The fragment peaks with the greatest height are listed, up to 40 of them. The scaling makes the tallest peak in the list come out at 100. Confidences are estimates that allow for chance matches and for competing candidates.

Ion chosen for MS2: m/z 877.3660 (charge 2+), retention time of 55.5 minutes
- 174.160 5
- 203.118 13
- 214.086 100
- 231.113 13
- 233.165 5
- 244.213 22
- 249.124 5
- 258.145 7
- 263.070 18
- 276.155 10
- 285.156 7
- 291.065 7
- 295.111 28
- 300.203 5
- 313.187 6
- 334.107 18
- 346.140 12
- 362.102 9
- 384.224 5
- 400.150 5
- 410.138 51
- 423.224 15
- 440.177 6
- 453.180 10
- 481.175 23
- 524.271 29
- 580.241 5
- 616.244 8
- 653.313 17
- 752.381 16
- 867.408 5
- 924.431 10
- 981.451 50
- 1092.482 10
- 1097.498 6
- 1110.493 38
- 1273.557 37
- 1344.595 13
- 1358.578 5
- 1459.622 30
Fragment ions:
mz,ion
276.155,y2
423.224,y3
524.271,y4
653.313,y5
752.381,y6
867.408,y7
924.431,y8
981.451,y9
1110.493,y10
1273.557,y11
1344.595,y12
1459.622,y13
295.111,b2
410.138,b3
481.175,b4
258.145,y2-H2O
1092.482,y10-H2O
231.113,b2-CH4SO
346.140,b3-CH4SO
580.241,b5-CH4SO
453.180,a4
249.124,TF internal
263.070,M[Oxidation]D internal
334.107,M[Oxidation]DA internal
Top candidate: FM[Oxidation]DAYEGGDVETFEK
Match confidence: 0.99
Bond coverage: 12 of 14
Protein: Gamma-soluble NSF attachment protein (EHI_136210, C4M2A1)
Protein positions: 236-250
Protein's organism: Entamoeba histolytica

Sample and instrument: Sample source (organism): Entamoeba histolytica HM-1:IMSS. The digestion used trypsin. Measured on Orbitrap Fusion Lumos.